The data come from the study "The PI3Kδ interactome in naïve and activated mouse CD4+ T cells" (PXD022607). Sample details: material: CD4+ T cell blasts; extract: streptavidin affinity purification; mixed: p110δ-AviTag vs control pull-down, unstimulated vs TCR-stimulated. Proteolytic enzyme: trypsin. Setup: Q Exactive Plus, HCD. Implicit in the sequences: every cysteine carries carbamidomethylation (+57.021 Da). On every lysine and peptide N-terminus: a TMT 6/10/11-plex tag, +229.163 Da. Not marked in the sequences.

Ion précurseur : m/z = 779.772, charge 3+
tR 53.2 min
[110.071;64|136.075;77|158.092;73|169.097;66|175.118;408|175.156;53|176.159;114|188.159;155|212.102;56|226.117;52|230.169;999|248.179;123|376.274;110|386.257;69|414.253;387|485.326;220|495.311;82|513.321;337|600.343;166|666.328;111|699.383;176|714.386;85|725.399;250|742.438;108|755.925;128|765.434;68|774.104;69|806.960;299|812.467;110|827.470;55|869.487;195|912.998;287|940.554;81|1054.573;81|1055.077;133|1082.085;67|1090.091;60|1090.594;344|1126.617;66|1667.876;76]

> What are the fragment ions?
175.12 is y1 +R, 600.34 is y6, 714.39 is y7 +N, 827.47 is y8 +L, 940.55 is y9 +L, 1126.62 is y11 +GE, 742.44 is y12++ +K, 806.96 is y13++ +E, 913.00 is y15++ +PD, 414.25 is b2 +PS, 513.32 is b3 +V, 725.40 is b5 +PD, 699.38 is b9++, 755.93 is b10++ +L, 812.47 is b11++ +L, 869.49 is b12++ +N, 158.09 is y1-NH3, 495.31 is b3-H2O, 386.26 is a2, 485.33 is a3, 774.10 is p-NH3+++, 169.10 is int(PA), 212.10 is int(NP), 226.12 is int(PAG), 230.17 is cleaved tag

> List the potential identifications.
PSVPDEKGELLNPAGTVR
Match probability: 0.99
Other contenders: n/a